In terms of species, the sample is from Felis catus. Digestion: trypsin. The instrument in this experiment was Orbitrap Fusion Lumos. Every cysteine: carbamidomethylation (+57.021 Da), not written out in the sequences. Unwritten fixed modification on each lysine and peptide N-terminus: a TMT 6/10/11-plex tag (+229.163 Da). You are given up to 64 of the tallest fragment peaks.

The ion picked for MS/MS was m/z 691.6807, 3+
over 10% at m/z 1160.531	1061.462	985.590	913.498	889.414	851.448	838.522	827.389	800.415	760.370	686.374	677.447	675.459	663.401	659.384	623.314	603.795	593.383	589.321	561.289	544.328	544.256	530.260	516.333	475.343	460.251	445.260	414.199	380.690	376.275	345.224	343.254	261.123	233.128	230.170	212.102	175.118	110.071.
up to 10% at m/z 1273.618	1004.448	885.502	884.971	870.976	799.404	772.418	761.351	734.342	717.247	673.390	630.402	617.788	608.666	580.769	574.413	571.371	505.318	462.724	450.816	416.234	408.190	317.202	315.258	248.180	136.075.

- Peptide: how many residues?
  It contains 16 residues.

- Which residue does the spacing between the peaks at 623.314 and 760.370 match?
  The gap amounts to 137.056; the matching residue is histidine (H) at residue mass 137.059.

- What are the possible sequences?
  1. IMDPNIVGN(+0.98)EHYDVAR [99%]

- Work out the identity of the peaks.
  - y1, 175.12
- y3, 345.22
- y4, 460.25
- y5, 623.31
- y6, 760.37
- y6++, 380.69
- y7, 889.41
- y8, 1004.45
- y9, 1061.46
- y10, 1160.53
- y10++, 580.77
- y11, 1273.62
- b1, 343.25
- b3, 589.32
- b4, 686.37
- b5, 800.42
- b6, 913.50
- y13-NH3++, 734.34
- a1, 315.26
- a5, 772.42
- a6, 885.50
- int. PN, 212.10
- H immonium, 110.07
- Y immonium, 136.08
- tag ion, 230.17

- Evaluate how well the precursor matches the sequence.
  The calculated m/z is 691.6806, so the error is +0.1 ppm.

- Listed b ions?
  b1, b3, b4, b5 and b6.

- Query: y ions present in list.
  y1, y3, y4, y5, y6, y7, y8, y9, y10 and y11.

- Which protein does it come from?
  ATP synthase subunit beta (ATP5F1B, A0ABI7XJT4), residues 407 to 422; it is shared, with other genes numbering 1.